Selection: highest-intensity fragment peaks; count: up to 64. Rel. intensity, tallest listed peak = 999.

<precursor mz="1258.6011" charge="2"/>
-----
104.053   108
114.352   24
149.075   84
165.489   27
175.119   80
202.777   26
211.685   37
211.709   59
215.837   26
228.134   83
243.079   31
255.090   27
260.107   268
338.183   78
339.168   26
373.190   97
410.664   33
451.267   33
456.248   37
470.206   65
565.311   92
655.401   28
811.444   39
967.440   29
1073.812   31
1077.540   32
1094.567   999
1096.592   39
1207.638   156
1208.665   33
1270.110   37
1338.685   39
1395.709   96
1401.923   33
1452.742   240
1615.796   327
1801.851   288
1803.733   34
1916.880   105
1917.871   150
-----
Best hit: MQLNLDGEYGGMLPGEFVNLYR
ID confidence: very high, 99%
Chemical formula: C112H170N28O34S2
Calculated monoisotopic mass: 2515.1876 Da
Bond coverage: 15 of 21
Organism: Bacillus subtilis
Order not fixed by the main ion series: M1-Q2, N4-L5, G7-E8, P14-E16, F17-V18
Ions assigned: 104.053: imm M | 175.119: y(1) | 228.134: int LN | 243.079: b(2)-NH3 | 260.107: b(2) | 338.183: y(2) | 373.190: b(3) | 451.267: y(3) | 456.248: int LNLD | 470.206: b(4)-NH3 | 565.311: y(4) | 811.444: y(6) | 1077.540: y(9)-NH3 | 1094.567: y(9) | 1207.638: y(10) | 1338.685: y(11) | 1395.709: y(12) | 1452.742: y(13) | 1615.796: y(14) | 1801.851: y(16) | 1916.880: y(17) | 1917.871: y(17) iso1

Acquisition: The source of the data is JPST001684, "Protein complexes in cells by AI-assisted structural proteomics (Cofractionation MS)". Biological source: Bacillus subtilis subsp. subtilis str. 168. Sample conditions: strain: 168. Digestion was done with trypsin. Spectrometer: Q Exactive.